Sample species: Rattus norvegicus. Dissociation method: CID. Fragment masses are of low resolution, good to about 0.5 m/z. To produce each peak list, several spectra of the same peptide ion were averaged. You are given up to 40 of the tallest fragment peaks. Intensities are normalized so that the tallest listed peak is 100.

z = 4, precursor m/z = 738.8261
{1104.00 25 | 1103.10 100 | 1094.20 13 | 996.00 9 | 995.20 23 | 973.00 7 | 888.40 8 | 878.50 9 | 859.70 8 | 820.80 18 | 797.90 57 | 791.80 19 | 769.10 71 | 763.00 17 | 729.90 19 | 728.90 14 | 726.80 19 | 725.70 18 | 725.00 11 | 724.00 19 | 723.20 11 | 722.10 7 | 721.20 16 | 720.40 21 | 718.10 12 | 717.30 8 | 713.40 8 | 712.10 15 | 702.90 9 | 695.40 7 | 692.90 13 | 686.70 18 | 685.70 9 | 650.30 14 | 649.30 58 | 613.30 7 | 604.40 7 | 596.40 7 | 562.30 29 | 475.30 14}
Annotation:
475.30: y5
562.30: y6
596.40: b17 3+
649.30: y7
650.30: y7 isotope
692.90: b20 3+
769.10: b22 3+
797.90: b23 3+
888.40: b8
995.20: b19 2+
1094.20: b21-H2O 2+
1103.10: b21 2+
Candidate peptides:
1. DSDLQLSEEKGHSDSSASDSEVSSPSSGK, probability 90%
Mods: none; Formula: C116H186N34O56; Calculated monoisotopic mass: 2951.2752 Da; Matched intensity: 52%; Bonds covered: 8 of 28